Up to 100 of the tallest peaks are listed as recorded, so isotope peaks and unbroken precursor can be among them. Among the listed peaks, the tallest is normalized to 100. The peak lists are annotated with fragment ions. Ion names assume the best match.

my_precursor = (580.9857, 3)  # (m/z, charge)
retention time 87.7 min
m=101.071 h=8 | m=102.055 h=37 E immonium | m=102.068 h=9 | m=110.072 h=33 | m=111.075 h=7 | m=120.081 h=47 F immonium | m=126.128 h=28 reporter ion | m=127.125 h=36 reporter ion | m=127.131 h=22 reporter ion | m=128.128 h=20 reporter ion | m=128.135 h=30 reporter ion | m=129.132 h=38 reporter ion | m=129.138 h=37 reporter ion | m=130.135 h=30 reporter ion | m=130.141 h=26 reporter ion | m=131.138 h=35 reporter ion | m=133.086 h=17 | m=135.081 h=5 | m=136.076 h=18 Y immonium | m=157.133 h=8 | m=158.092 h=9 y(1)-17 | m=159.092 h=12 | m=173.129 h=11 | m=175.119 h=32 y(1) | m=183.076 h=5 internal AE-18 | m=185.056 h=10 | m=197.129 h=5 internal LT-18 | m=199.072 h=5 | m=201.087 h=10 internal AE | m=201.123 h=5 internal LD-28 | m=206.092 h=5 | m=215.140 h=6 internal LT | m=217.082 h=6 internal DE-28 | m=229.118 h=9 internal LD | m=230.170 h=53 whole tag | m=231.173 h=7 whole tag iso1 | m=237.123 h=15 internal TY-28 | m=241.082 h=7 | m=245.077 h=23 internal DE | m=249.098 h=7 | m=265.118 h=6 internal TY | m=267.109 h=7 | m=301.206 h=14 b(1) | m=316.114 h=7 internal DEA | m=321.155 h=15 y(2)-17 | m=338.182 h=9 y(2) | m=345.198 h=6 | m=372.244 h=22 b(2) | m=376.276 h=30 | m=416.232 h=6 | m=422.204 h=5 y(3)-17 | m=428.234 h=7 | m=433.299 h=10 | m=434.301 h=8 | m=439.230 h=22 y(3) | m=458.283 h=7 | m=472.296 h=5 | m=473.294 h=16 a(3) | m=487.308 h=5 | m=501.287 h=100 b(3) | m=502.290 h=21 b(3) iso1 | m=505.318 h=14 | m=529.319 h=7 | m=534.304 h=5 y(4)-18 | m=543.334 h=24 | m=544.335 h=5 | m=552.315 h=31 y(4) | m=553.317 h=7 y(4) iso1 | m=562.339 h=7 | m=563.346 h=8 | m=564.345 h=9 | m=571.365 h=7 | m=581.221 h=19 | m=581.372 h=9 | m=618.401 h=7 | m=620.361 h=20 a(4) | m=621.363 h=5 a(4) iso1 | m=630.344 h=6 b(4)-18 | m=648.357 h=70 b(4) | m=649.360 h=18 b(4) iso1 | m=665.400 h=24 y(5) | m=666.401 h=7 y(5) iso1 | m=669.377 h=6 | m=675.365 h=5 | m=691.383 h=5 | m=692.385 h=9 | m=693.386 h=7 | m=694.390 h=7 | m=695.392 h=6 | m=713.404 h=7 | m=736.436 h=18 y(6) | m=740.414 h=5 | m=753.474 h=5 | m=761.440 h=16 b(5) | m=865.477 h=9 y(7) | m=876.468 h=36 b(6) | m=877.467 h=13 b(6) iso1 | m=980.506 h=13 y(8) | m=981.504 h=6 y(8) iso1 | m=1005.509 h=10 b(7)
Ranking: {"[+229.1629]-AAEFLDEALLTYR": "firm, 99%"}
Modifications: a TMT 6/10/11-plex tag on the N-terminus | Chemical formula: C77[13C]4H126N17[15N]O24 | Calculated monoisotopic mass: 1739.9297 Da | Explained intensity: 73% | Source protein: Serine/threonine/tyrosine-interacting-like protein 2 (Styxl2, Q148W8) | Neutral mass: 1739.935 Da

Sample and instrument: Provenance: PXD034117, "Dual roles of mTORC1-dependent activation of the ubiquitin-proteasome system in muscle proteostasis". The biological source of the sample is Mus musculus. Gastrocnemius or tibialis anterior lysed in SDC, trypsin digested, TMT 10-plex labeled, high-pH fractionated into 12 fractions; nanoLC (EASY-nLC 1000, C18, 90 min gradient) on Q Exactive HF, HCD. Conditions of this sample: material: skeletal muscle. The digest was prepared with trypsin. The mass spectrometer used for acquisition was Q Exactive HF.